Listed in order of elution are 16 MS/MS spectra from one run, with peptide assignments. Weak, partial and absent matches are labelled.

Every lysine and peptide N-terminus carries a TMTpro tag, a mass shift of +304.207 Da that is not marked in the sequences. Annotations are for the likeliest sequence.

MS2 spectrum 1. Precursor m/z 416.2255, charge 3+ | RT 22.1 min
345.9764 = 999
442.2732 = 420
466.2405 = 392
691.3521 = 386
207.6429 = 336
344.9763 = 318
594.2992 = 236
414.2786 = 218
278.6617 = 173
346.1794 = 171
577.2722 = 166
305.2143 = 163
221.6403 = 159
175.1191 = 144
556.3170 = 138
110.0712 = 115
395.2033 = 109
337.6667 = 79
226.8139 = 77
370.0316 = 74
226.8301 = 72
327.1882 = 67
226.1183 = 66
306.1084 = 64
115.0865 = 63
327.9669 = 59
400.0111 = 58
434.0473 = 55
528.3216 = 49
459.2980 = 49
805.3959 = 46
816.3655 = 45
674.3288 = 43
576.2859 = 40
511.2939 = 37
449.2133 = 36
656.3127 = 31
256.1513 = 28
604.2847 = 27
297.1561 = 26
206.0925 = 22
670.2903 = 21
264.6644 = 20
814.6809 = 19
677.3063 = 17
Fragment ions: 110.07 -> H immonium, 175.12 -> y1, 221.64 -> b1²⁺, 226.12 -> int PQ, 278.66 -> b2²⁺, 297.16 -> int PQA, 305.21 -> whole tag, 327.19 -> b3²⁺, 337.67 -> y6-NH3²⁺, 346.18 -> y6²⁺, 395.20 -> y3, 414.28 -> a1, 442.27 -> b1, 449.21 -> y4-NH3, 466.24 -> y4, 528.32 -> a2, 556.32 -> b2, 577.27 -> y5-NH3, 594.30 -> y5, 674.33 -> y6-NH3, 691.35 -> y6, 805.40 -> y7
Suggested sequence: HNPQAGYR
Probability: 0.99
PTMs: only the fixed ones

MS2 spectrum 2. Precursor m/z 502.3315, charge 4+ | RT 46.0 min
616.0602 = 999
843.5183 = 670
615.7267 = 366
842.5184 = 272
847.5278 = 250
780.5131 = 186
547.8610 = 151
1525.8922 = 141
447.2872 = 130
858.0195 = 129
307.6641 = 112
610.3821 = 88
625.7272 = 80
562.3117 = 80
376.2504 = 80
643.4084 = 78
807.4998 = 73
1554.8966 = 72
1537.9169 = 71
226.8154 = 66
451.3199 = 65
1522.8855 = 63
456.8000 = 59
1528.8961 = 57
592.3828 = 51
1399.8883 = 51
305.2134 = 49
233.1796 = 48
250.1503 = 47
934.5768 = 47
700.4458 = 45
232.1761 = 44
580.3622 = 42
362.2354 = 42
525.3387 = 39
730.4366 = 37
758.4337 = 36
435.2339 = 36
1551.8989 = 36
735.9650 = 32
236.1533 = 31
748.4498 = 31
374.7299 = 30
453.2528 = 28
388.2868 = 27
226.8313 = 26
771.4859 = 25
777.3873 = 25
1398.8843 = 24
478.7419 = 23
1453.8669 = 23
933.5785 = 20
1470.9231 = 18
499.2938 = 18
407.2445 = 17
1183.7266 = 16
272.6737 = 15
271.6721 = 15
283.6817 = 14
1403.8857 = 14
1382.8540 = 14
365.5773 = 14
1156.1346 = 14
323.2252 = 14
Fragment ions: 305.21 -> whole tag, 365.58 -> y4³⁺, 376.25 -> b1, 447.29 -> b2, 451.32 -> y1, 456.80 -> b6²⁺, 547.86 -> y4²⁺, 643.41 -> b4, 780.51 -> y8²⁺
Suggested sequence: AAPVIRPNKK
Probability: 0.90
PTMs: only the fixed ones

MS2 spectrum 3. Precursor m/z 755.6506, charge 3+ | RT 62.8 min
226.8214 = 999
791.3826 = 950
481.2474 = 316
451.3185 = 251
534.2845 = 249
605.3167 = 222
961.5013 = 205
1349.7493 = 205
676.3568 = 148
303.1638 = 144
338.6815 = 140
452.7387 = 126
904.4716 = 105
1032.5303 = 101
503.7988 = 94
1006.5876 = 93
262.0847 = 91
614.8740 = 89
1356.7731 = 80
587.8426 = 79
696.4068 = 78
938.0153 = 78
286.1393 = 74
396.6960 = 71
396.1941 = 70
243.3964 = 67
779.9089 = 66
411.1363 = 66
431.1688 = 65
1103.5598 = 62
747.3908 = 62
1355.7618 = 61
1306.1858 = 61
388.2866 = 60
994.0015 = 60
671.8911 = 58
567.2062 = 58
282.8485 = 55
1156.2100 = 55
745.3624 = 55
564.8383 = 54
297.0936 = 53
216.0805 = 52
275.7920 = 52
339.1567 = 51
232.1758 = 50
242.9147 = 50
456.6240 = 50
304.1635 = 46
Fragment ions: 262.08 -> int GGM(+15.99), 286.14 -> int DLG, 297.09 -> y2, 411.14 -> y4, 534.28 -> b2, 605.32 -> b3, 676.36 -> b4, 791.38 -> b5, 904.47 -> b6, 961.50 -> b7, 1032.53 -> b8, 1103.56 -> b9
Suggested sequence: NDAADLGAAGGM(+15.99)GGMGGMGGM(+15.99)M
Probability: 0.20
Could also be: NDAADLGAAGGMGGM(+15.99)GGMGGM(+15.99)M 0.20; NDAADLGAAGGMGGMGGM(+15.99)GGM(+15.99)M 0.15; NDAADLGAAGGMGGM(+15.99)GGMGGMM(+15.99) 0.10
Localization is not certain.

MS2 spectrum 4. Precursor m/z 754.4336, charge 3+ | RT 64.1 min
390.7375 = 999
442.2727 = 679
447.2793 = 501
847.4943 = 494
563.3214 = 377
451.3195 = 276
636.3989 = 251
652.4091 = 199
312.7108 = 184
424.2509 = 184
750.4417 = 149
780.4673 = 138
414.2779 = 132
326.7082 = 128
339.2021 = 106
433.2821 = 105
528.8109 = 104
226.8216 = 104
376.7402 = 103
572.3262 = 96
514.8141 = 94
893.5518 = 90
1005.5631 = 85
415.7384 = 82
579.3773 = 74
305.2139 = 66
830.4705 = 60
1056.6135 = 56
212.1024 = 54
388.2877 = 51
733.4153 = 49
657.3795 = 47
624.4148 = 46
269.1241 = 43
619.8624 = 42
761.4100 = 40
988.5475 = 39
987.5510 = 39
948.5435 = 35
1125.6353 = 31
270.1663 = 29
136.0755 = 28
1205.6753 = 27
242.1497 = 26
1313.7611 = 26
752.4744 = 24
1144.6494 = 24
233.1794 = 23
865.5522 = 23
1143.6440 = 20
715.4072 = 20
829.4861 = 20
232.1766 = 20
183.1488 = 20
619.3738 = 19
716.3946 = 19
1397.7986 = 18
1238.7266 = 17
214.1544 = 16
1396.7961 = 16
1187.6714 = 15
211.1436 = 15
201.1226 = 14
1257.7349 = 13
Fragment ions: 136.08 -> Y immonium, 183.15 -> int PL-CO, 201.12 -> int SL, 211.14 -> int PL, 212.10 -> int PN, 214.15 -> int LQ-CO, 242.15 -> int LQ, 269.12 -> int PNG, 270.17 -> b2²⁺, 305.21 -> whole tag, 326.71 -> b3²⁺, 339.20 -> int PLQ, 390.74 -> b4²⁺, 414.28 -> a1, 415.74 -> y5-NH3²⁺, 424.25 -> y5²⁺, 442.27 -> b1, 447.28 -> b5²⁺, 451.32 -> y1, 528.81 -> b6²⁺, 563.32 -> b7-H2O²⁺, 572.33 -> b7²⁺, 579.38 -> y2, 619.37 -> y3-NH3, 619.86 -> b8-H2O²⁺, 624.41 -> a3, 636.40 -> y3, 652.41 -> b3, 657.38 -> b9²⁺, 733.42 -> y4-NH3, 750.44 -> y4, 752.47 -> a4, 780.47 -> b4, 830.47 -> y5-NH3, 847.49 -> y5, 865.55 -> a5, 893.55 -> b5, 948.54 -> y6, 987.55 -> y7-H2O, 988.55 -> y7-H2O isotope, 1005.56 -> y7, 1056.61 -> b6, 1125.64 -> b7-H2O, 1143.64 -> b7, 1144.65 -> b7 isotope, 1187.67 -> y9-H2O, 1205.68 -> y9, 1238.73 -> b8-H2O, 1313.76 -> b9, 1396.80 -> b10-H2O, 1397.80 -> b10-H2O isotope
Suggested sequence: HPLQLYSLGTPNGQK
Probability: 0.99
PTMs: only the fixed ones

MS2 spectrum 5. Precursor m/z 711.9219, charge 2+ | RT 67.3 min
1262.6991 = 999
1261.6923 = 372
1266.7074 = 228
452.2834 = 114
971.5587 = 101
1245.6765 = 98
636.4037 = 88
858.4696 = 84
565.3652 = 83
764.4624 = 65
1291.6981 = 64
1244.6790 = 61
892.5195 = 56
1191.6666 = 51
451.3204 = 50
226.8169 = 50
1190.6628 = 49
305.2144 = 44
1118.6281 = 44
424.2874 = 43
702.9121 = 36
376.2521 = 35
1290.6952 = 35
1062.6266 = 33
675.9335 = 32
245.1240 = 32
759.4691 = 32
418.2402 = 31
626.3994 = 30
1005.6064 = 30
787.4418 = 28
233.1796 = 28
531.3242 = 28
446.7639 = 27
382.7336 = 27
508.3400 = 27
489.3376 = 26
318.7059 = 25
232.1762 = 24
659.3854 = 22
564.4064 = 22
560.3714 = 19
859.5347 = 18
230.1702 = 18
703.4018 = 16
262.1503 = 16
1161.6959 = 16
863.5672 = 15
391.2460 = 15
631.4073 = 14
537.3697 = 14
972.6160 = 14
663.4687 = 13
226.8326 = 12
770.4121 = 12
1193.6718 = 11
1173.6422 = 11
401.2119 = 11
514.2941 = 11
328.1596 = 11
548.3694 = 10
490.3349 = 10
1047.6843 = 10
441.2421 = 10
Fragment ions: 245.12 -> y2-NH3, 262.15 -> y2, 305.21 -> whole tag, 328.16 -> int AQQ, 401.21 -> y4-NH3, 418.24 -> y4, 424.29 -> a1, 441.24 -> int IAQQ, 452.28 -> b1, 514.29 -> y5-NH3, 531.32 -> y5, 537.37 -> a2, 565.37 -> b2, 636.40 -> b3, 659.39 -> y6, 702.91 -> prec-H2O²⁺, 764.46 -> b4, 770.41 -> y7-NH3, 787.44 -> y7, 892.52 -> b5, 971.56 -> y9, 1005.61 -> b6, 1062.63 -> b7, 1161.70 -> b8
Suggested sequence: FIAQQLGVSR
Probability: 0.99
PTMs: only the fixed ones
Another precursor seems to contribute: ALAAQVLK [z=2] - 451.32 -> y1, 489.34 -> b2, 560.37 -> b3, 564.41 -> y2, 631.41 -> b4, 663.47 -> y3, 759.47 -> b5

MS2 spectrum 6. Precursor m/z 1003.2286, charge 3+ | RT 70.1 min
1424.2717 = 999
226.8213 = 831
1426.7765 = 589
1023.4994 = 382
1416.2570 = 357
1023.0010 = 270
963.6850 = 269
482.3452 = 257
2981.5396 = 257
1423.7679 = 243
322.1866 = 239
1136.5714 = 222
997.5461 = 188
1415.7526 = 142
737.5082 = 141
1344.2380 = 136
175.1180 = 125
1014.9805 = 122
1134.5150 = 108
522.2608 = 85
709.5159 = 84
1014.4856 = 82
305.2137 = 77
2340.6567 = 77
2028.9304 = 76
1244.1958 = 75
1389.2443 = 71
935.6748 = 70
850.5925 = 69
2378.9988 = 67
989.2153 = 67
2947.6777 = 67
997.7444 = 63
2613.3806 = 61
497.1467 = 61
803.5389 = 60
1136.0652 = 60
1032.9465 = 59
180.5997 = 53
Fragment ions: 175.12 -> y1, 305.21 -> whole tag, 322.19 -> y2, 482.35 -> b3²⁺, 522.26 -> y4, 709.52 -> a1, 737.51 -> b1, 850.59 -> b2, 935.67 -> a3, 963.69 -> b3, 997.55 -> prec-NH3³⁺, 1014.49 -> y18-NH3²⁺, 1014.98 -> y18-NH3²⁺ isotope, 1023.00 -> y18²⁺, 1023.50 -> y18²⁺ isotope, 1134.52 -> y10, 1136.07 -> y20²⁺
Suggested sequence: KLIPPSQTFPRPAPMSEAEFR
Probability: 0.90
PTMs: only the fixed ones

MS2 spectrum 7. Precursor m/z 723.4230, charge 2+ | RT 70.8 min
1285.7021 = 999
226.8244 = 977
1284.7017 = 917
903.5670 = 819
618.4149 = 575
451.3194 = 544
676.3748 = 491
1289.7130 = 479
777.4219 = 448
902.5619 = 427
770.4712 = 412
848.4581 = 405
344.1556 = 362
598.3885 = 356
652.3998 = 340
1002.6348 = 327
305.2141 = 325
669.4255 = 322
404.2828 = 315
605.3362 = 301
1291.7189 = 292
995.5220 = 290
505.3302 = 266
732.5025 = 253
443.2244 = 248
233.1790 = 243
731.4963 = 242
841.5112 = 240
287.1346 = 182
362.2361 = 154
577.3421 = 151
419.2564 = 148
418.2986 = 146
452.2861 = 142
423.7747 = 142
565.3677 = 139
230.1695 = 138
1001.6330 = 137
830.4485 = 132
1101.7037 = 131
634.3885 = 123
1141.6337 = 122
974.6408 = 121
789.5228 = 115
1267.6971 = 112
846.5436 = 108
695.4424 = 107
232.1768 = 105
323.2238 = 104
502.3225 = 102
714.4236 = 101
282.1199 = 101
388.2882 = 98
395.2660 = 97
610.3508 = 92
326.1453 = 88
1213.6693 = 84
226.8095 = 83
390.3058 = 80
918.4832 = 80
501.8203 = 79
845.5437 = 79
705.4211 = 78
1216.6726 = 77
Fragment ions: 305.21 -> whole tag, 362.24 -> b1, 419.26 -> b2, 451.32 -> y1, 577.34 -> a3, 598.39 -> y2, 605.34 -> b3, 652.40 -> y3-NH3, 669.43 -> y3, 676.37 -> b4, 714.42 -> prec-H2O²⁺, 770.47 -> y4, 777.42 -> b5, 830.45 -> b6-H2O, 841.51 -> y5, 848.46 -> b6, 995.52 -> b7
Suggested sequence: GGWATAFK
Probability: 0.99
PTMs: only the fixed ones

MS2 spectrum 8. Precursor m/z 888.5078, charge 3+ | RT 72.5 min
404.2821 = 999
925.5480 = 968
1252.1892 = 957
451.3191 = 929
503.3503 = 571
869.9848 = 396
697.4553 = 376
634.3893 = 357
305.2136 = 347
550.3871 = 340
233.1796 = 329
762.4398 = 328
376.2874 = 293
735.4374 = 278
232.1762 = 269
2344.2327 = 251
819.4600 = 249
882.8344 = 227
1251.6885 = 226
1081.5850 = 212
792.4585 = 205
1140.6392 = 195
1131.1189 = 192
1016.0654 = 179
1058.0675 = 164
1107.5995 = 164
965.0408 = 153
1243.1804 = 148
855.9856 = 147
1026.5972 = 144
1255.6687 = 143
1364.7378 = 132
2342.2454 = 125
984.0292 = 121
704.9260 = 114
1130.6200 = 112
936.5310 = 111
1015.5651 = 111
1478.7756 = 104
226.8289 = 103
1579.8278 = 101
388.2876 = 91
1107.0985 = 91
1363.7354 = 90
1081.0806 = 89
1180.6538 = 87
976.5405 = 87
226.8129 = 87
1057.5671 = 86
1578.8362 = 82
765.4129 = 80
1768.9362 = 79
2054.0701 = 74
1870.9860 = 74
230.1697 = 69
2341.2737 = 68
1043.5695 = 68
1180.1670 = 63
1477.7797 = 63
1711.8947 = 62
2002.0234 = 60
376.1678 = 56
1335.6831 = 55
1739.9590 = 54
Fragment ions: 305.21 -> whole tag, 376.17 -> int PMF, 376.29 -> a1, 404.28 -> b1, 451.32 -> y1, 503.35 -> b2, 550.39 -> y2, 634.39 -> b3, 697.46 -> y3, 704.93 -> b8²⁺, 735.44 -> b4, 762.44 -> b9²⁺, 792.46 -> b5, 819.46 -> b10²⁺, 869.98 -> b11²⁺, 882.83 -> prec-NH3³⁺, 925.55 -> y5, 936.53 -> y11²⁺, 965.04 -> y12²⁺, 976.54 -> b7, 984.03 -> b13²⁺, 1015.57 -> y13²⁺, 1016.07 -> y13²⁺ isotope, 1026.60 -> y6, 1057.57 -> b14²⁺, 1058.07 -> b14²⁺ isotope, 1081.08 -> y14²⁺, 1081.59 -> y14²⁺ isotope, 1107.10 -> b15²⁺, 1107.60 -> b15²⁺ isotope, 1130.62 -> y15²⁺, 1131.12 -> y15²⁺ isotope, 1140.64 -> y7, 1255.67 -> y8
Suggested sequence: VVMTGPSKDNTPMFVK
Probability: 0.99
PTMs: only the fixed ones

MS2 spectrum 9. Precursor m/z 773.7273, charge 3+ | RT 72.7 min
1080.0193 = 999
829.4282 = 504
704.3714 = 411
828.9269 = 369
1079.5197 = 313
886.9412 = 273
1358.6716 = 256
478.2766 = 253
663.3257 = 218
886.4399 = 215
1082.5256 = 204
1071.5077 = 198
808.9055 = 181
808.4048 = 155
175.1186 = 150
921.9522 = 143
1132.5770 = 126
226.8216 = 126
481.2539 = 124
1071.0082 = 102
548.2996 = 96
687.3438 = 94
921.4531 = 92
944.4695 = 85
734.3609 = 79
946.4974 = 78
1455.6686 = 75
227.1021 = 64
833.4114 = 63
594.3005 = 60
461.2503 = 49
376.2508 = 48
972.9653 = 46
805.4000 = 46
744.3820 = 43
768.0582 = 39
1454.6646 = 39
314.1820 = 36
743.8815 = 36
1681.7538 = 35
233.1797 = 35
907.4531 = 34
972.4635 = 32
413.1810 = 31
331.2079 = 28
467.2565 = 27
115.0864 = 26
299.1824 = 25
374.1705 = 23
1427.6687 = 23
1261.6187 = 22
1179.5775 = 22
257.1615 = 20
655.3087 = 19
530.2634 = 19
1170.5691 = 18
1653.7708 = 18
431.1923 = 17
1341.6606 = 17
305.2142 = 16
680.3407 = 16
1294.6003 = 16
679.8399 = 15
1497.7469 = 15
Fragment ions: 175.12 -> y1, 227.10 -> int PE, 257.16 -> y2-NH3, 299.18 -> int AAR, 305.21 -> whole tag, 314.18 -> y3-NH3, 331.21 -> y3, 374.17 -> int PEF, 376.25 -> b1, 413.18 -> int PEW, 431.19 -> int PEFG, 461.25 -> y4-NH3, 478.28 -> y4, 481.25 -> b7²⁺, 530.26 -> int PEFGV, 548.30 -> b3, 594.30 -> b9²⁺, 655.31 -> int PEWLE, 663.33 -> b4, 679.84 -> y11²⁺, 680.34 -> y11²⁺ isotope, 687.34 -> b10²⁺, 704.37 -> y6, 734.36 -> b5, 743.88 -> b11²⁺, 744.38 -> b11²⁺ isotope, 768.06 -> prec-NH3³⁺, 805.40 -> b6, 808.40 -> b12²⁺, 808.91 -> b12²⁺ isotope, 828.93 -> y14²⁺, 829.43 -> y14²⁺ isotope, 833.41 -> y7, 886.44 -> y15²⁺, 886.94 -> y15²⁺ isotope, 921.45 -> b14²⁺, 921.95 -> b14²⁺ isotope, 944.47 -> b7-NH3, 946.50 -> y8, 972.46 -> y17²⁺, 972.97 -> y17²⁺ isotope, 1132.58 -> y9, 1170.57 -> b9-NH3, 1261.62 -> y10, 1358.67 -> y11, 1497.75 -> y12-NH3
Suggested sequence: AGDDAARPEWLEPEFGVR
Probability: 0.99
PTMs: only the fixed ones

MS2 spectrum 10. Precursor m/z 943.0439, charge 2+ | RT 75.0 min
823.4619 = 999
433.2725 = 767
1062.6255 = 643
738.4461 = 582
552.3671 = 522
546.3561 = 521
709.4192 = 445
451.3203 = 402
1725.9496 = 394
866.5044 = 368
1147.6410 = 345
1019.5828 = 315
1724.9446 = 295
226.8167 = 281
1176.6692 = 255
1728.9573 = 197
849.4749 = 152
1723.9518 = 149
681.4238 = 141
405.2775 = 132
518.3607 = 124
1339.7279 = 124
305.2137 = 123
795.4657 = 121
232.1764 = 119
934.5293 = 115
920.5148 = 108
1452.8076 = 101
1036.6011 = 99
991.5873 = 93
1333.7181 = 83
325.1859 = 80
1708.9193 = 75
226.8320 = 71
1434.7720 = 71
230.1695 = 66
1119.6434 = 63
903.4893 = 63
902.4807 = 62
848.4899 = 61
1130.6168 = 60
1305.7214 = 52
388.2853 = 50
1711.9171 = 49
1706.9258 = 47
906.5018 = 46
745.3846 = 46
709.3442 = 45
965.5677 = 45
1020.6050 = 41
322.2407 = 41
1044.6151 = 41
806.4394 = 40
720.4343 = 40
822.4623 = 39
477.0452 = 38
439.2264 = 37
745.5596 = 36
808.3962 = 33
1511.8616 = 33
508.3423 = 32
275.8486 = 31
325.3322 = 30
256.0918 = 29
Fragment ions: 305.21 -> whole tag, 325.19 -> int PVQ, 405.28 -> a1, 433.27 -> b1, 439.23 -> int NPVQ, 451.32 -> y1, 518.36 -> a2, 546.36 -> b2, 552.37 -> y2, 681.42 -> a3, 709.42 -> b3, 720.43 -> y3-H2O, 738.45 -> y3, 795.47 -> a4, 806.44 -> b4-NH3, 823.46 -> b4, 848.49 -> y4-H2O, 849.47 -> y4-NH3, 866.50 -> y4, 903.49 -> b5-NH3, 920.51 -> b5, 934.53 -> prec-NH3²⁺, 965.57 -> y5, 991.59 -> a6, 1019.58 -> b6, 1044.62 -> y6-H2O, 1062.63 -> y6, 1119.64 -> a7, 1130.62 -> b7-NH3, 1147.64 -> b7, 1176.67 -> y7, 1305.72 -> a8, 1333.72 -> b8, 1339.73 -> y8, 1434.77 -> b9, 1452.81 -> y9
Suggested sequence: QLYNPVQWTK
Probability: 0.99
PTMs: only the fixed ones

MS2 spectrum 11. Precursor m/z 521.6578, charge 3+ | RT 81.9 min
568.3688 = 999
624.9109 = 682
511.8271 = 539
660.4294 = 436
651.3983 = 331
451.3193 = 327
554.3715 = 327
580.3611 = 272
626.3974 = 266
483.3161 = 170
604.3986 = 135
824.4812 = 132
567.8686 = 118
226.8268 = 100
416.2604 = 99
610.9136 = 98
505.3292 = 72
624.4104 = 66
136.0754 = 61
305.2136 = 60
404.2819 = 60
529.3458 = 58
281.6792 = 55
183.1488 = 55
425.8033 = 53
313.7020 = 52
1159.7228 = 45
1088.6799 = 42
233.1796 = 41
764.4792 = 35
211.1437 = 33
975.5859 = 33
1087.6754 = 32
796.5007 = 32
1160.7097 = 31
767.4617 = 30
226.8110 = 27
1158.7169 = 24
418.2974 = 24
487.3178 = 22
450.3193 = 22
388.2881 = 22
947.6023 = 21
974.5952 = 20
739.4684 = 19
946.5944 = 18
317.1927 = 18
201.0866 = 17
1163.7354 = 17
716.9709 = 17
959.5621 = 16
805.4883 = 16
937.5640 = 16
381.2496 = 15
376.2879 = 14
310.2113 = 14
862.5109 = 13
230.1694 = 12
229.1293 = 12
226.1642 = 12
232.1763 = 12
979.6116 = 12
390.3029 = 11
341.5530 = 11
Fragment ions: 136.08 -> Y immonium, 229.13 -> y2-NH3, 305.21 -> whole tag, 313.70 -> y6²⁺, 317.19 -> y3, 376.29 -> a1, 404.28 -> b1, 416.26 -> y4, 487.32 -> b2-H2O, 505.33 -> b2, 529.35 -> y5, 604.40 -> b3, 626.40 -> y6, 739.47 -> a4, 767.46 -> b4, 796.50 -> y8, 824.48 -> b5, 937.56 -> b6, 959.56 -> y9
Suggested sequence: VTVYGLPIVAAR
Probability: 0.99
PTMs: only the fixed ones

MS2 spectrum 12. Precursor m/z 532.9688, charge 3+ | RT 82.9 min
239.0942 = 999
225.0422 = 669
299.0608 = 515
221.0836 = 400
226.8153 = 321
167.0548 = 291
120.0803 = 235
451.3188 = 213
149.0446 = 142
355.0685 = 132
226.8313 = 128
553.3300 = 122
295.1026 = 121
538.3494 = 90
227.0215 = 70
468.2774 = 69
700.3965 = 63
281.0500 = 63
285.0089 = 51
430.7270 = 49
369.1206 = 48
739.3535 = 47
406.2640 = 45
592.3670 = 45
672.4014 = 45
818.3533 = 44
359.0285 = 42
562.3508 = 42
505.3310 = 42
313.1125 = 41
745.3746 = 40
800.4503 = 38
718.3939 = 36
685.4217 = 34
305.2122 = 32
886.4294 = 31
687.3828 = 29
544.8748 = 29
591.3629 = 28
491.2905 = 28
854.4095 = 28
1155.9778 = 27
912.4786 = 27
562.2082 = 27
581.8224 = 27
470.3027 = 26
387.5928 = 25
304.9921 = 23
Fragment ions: 120.08 -> F immonium, 305.21 -> whole tag, 406.26 -> b1, 451.32 -> y1, 538.35 -> y2, 553.33 -> b2, 672.40 -> a3, 685.42 -> y3, 700.40 -> b3, 800.45 -> y4, 912.48 -> b5
Suggested sequence: TFFPDFSK
Probability: 0.99
PTMs: only the fixed ones

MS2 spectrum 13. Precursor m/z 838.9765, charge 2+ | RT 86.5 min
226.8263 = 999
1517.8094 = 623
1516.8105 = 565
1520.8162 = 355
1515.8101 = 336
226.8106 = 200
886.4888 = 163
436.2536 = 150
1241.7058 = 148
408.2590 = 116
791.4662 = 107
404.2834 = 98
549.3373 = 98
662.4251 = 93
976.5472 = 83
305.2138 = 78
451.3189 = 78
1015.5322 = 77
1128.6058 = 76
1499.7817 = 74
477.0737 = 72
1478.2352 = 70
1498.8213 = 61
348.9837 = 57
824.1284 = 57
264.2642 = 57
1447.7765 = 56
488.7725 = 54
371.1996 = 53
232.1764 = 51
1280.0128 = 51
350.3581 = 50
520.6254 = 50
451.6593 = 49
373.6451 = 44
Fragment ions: 305.21 -> whole tag, 371.20 -> y7-NH3²⁺, 408.26 -> a1, 436.25 -> b1, 549.34 -> b2, 662.43 -> b3, 791.47 -> b4, 886.49 -> y8, 976.55 -> b6, 1015.53 -> y9, 1128.61 -> y10, 1241.71 -> y11
Suggested sequence: MLLEQGWLVGAR
Probability: 0.90
PTMs: only the fixed ones

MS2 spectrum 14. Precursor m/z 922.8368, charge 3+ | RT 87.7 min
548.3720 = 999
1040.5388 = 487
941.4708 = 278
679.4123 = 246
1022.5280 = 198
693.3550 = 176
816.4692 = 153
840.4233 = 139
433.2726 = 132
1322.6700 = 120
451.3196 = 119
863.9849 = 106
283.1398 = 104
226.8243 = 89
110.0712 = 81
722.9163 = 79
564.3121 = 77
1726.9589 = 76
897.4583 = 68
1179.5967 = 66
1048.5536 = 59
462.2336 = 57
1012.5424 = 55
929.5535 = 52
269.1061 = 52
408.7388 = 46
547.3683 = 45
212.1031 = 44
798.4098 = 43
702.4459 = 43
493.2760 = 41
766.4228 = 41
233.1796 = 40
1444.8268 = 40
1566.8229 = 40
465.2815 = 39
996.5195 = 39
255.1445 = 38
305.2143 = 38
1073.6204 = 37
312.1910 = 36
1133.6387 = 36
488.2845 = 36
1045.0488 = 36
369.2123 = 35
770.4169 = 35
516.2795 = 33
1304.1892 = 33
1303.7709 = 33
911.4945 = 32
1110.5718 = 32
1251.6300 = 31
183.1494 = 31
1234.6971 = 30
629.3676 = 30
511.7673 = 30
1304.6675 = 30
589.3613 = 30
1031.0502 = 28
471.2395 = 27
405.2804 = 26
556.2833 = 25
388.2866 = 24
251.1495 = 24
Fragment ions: 110.07 -> H immonium, 212.10 -> int PGG, 251.15 -> int LH, 269.11 -> int HM, 283.14 -> int PGGA, 305.21 -> whole tag, 312.19 -> int PIT, 369.21 -> int PITG, 405.28 -> a1, 408.74 -> y4²⁺, 433.27 -> b1, 451.32 -> y1, 465.28 -> y5²⁺, 493.28 -> int PGGAPI, 516.28 -> int PITGF, 548.37 -> y2, 564.31 -> b2, 629.37 -> int PITGFL, 679.41 -> y3, 693.36 -> b3, 722.92 -> y10²⁺, 816.47 -> y4, 840.42 -> b4, 863.98 -> y14²⁺, 929.55 -> y5, 941.47 -> b5, 1012.54 -> a6, 1022.53 -> b6-H2O, 1040.54 -> b6, 1133.64 -> y7, 1234.70 -> y8, 1251.63 -> b9, 1304.67 -> b10-H2O, 1322.67 -> b10, 1444.83 -> y10, 1726.96 -> y14
Suggested sequence: QMEFTVPGGAPITGFLHMPK
Probability: 0.99
PTMs: only the fixed ones

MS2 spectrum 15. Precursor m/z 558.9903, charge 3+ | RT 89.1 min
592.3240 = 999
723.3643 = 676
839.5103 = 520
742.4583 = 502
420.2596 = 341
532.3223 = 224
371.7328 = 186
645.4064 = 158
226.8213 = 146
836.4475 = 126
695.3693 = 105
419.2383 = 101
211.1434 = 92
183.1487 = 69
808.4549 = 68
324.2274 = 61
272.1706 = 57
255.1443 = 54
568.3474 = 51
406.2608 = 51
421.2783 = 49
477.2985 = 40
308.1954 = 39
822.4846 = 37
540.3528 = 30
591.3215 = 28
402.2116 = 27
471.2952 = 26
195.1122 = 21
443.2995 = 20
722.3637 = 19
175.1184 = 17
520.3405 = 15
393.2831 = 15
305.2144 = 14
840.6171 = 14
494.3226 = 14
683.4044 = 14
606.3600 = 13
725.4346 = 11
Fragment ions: 175.12 -> y1, 183.15 -> int IP-CO, 195.11 -> int PP, 211.14 -> int IP, 255.14 -> y2-NH3, 272.17 -> y2, 305.21 -> whole tag, 308.20 -> int IPP, 324.23 -> int PLL, 371.73 -> y6²⁺, 402.21 -> y3-NH3, 406.26 -> b1, 419.24 -> y3, 420.26 -> y7²⁺, 421.28 -> int IPPL, 471.30 -> int PLLF, 477.30 -> b2, 532.32 -> y4, 568.35 -> int PPLLF, 591.32 -> y10-NH3²⁺, 592.32 -> b3, 645.41 -> y5, 695.37 -> a4, 723.36 -> b4, 725.43 -> y6-NH3, 742.46 -> y6, 808.45 -> a5, 822.48 -> y7-NH3, 836.45 -> b5, 839.51 -> y7
Suggested sequence: TADMIPPLLFPR
Probability: 0.99
PTMs: only the fixed ones

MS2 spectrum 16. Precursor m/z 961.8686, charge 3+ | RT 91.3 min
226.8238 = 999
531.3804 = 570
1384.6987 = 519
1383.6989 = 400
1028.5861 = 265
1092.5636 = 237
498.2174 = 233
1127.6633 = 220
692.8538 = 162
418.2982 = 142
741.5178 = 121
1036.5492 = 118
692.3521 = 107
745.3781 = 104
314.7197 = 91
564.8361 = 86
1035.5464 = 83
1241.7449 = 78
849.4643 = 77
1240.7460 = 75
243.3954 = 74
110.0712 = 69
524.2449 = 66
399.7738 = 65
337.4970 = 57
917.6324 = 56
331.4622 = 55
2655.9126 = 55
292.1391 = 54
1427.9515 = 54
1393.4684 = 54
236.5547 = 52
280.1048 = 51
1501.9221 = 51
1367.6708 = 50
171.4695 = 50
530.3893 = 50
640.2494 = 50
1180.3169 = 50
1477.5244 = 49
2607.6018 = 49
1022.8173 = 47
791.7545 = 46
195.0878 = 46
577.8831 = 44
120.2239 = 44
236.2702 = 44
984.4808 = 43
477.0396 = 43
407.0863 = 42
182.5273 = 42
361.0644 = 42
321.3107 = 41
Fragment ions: 110.07 -> H immonium, 292.14 -> int PGH, 418.30 -> b1, 498.22 -> int PLGDD, 524.24 -> y4, 531.38 -> b2, 692.35 -> y13²⁺, 692.85 -> y13²⁺ isotope, 741.52 -> b4, 1028.59 -> b7, 1035.55 -> y9, 1092.56 -> y10, 1127.66 -> b8, 1240.75 -> b9, 1241.74 -> b9 isotope, 1383.70 -> y13, 1384.70 -> y13 isotope
Suggested sequence: LLPLGDDVIFIPGHGPLSTLGYER
Probability: 0.90
PTMs: only the fixed ones

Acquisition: The digest was prepared with trypsin. Data were collected on Orbitrap Fusion Lumos.